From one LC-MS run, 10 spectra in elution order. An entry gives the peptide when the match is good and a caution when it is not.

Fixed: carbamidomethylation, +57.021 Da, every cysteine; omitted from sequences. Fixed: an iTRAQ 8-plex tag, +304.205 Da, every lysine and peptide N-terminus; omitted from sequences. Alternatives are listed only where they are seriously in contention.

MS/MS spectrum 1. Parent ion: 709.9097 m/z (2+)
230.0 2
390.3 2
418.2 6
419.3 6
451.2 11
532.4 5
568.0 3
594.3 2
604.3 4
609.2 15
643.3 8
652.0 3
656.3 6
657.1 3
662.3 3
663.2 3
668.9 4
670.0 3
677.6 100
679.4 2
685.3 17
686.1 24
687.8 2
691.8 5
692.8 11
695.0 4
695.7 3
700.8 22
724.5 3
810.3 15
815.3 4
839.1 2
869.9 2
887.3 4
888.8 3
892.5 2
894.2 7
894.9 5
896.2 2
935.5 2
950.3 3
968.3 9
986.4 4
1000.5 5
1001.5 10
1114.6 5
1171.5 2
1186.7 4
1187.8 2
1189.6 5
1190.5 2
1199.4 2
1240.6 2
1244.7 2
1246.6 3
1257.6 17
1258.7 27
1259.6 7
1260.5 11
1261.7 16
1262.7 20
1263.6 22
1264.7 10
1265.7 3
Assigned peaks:
| m/z | ion |
|---|---|
| 451.2 | y1 |
| 609.2 | y3 |
| 700.8 | prec-H2O(2+) |
| 810.3 | b4 |
| 887.3 | y5 |
| 950.3 | b6-H2O |
| 968.3 | b6 |
| 1000.5 | y6 |
Proposed peptides:
* NIYDTGK, probability 0.60
* other, probability 0.40

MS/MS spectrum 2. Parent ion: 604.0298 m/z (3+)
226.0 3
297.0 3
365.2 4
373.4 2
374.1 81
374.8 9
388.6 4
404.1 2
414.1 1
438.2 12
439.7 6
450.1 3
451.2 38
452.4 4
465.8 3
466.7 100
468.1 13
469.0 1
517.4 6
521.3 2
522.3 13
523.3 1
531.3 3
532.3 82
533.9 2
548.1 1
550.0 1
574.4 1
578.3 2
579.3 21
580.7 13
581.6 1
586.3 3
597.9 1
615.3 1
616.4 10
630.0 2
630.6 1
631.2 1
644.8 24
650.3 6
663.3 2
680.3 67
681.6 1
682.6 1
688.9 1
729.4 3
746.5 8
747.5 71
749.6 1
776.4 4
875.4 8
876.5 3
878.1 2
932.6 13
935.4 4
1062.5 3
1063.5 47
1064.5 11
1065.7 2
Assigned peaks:
| m/z | ion |
|---|---|
| 226.0 | y1(2+) |
| 297.0 | y3(2+) |
| 374.8 | y8(3+) |
| 388.6 | b5(2+) |
| 439.7 | y6(2+) |
| 451.2 | y1 |
| 452.4 | y1 13C |
| 466.7 | b6(2+) |
| 517.4 | b2 |
| 522.3 | y2 |
| 523.3 | y2 13C |
| 531.3 | b7(2+) |
| 580.7 | b8(2+) or y9-H2O(2+) |
| 644.8 | b10(2+) |
| 650.3 | y4 |
| 680.3 | b11(2+) |
| 776.4 | b5 |
| 932.6 | b6 |
Proposed peptides:
* VLDGSREVGAAK, probability 0.90

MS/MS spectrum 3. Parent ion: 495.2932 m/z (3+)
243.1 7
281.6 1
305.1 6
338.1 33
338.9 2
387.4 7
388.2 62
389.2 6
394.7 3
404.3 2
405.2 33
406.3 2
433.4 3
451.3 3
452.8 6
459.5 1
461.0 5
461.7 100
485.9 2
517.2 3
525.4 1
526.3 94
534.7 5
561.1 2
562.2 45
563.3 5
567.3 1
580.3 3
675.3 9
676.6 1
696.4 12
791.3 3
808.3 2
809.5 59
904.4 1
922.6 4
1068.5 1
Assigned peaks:
| m/z | ion |
|---|---|
| 338.1 | b3(2+) |
| 405.2 | y5(2+) or a1 |
| 451.3 | y1 |
| 461.7 | y6(2+) |
| 526.3 | y7(2+) |
| 562.2 | b2 |
| 580.3 | y2 |
| 675.3 | b3 |
| 809.5 | y5 |
| 922.6 | y6 |
Proposed peptides:
* QELASAEK, probability 0.50
* RTIDNEK, probability 0.10
* other, probability 0.40
The fragments do not clearly separate these candidates.

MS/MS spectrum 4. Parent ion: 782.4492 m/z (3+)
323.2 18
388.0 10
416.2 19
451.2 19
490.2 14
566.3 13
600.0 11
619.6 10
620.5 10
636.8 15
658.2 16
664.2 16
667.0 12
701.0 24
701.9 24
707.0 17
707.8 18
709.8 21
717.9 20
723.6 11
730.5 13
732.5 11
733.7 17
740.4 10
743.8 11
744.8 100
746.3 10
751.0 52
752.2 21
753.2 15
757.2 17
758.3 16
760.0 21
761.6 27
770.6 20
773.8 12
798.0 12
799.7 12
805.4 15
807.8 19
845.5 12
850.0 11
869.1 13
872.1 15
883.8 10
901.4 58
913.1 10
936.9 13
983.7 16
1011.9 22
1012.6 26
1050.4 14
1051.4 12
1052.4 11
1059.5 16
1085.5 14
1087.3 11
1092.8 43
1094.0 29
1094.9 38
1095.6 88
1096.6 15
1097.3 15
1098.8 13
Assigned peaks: none made
Proposed peptides: no peptide assigned

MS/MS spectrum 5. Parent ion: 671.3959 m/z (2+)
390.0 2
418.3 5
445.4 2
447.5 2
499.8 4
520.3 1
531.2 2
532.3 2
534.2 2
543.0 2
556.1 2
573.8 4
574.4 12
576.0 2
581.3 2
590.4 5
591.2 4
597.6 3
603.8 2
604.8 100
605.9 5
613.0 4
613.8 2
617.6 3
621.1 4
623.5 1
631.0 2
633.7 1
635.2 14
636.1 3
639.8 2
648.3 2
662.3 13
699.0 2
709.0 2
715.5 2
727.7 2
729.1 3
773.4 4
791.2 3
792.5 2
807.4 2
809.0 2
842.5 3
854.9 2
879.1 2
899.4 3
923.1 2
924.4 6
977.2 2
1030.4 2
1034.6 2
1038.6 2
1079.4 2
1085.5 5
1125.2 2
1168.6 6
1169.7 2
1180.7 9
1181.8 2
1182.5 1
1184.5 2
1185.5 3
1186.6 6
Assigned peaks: none made
Proposed peptides: unidentified

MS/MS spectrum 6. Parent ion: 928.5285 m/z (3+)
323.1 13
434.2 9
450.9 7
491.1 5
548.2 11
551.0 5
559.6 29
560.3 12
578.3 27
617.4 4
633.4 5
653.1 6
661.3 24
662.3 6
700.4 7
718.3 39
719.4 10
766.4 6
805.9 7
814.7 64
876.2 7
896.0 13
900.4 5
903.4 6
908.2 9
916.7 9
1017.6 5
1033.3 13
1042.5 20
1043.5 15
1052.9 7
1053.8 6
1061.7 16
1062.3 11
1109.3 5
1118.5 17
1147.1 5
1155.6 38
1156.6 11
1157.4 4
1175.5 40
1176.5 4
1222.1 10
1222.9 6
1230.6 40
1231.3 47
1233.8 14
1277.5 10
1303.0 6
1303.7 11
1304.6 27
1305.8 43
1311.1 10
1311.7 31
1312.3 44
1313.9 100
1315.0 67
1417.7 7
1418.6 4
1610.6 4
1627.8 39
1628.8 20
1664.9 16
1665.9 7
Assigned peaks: none made
Proposed peptides: no reliable match

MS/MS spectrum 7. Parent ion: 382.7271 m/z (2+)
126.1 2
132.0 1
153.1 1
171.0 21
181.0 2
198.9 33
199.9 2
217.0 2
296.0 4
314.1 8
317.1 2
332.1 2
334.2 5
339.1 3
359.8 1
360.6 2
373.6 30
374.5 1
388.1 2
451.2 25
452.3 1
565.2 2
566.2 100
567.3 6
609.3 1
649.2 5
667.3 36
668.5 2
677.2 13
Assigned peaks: none made
Proposed peptides: no confident match

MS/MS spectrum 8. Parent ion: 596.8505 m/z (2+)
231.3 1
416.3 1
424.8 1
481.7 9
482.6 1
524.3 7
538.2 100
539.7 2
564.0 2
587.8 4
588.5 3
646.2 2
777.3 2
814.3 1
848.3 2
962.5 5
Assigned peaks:
| m/z | ion |
|---|---|
| 481.7 | b6(2+) |
| 587.8 | prec-H2O(2+) |
| 777.3 | b4 |
| 848.3 | b5 |
| 962.5 | b6 |
Proposed peptides:
* VELMANIV, probability 0.90

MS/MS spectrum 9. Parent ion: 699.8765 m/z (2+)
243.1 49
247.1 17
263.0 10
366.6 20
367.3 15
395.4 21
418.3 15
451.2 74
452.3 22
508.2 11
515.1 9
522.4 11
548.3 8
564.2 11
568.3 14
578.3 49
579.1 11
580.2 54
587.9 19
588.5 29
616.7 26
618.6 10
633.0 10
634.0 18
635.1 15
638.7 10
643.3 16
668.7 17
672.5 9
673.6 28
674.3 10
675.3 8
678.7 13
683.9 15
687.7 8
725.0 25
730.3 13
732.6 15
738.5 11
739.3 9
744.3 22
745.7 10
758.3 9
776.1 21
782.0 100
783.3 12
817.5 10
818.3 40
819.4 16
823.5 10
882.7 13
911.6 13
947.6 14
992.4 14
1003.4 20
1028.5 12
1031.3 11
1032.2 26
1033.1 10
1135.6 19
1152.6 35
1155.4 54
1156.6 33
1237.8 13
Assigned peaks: none made
Proposed peptides: unassigned

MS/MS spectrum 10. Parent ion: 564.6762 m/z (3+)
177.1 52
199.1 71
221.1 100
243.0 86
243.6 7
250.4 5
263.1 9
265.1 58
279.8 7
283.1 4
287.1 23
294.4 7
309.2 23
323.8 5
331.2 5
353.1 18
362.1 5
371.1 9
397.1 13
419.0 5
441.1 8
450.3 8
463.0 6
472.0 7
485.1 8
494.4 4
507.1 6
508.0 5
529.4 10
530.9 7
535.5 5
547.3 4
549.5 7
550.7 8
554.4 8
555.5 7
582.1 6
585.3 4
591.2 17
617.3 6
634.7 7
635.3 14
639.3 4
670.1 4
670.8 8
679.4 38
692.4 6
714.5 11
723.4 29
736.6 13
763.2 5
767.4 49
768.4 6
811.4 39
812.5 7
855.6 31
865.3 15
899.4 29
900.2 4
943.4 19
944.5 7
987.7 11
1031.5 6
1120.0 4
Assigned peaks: none made
Proposed peptides: unidentified

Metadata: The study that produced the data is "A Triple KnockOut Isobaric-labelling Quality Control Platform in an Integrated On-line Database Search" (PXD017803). Derived from Saccharomyces cerevisiae. Proteolytic enzyme: trypsin. For these spectra the fragmentation method was CID. Low-resolution MS/MS; allow 0.5 m/z on fragment masses.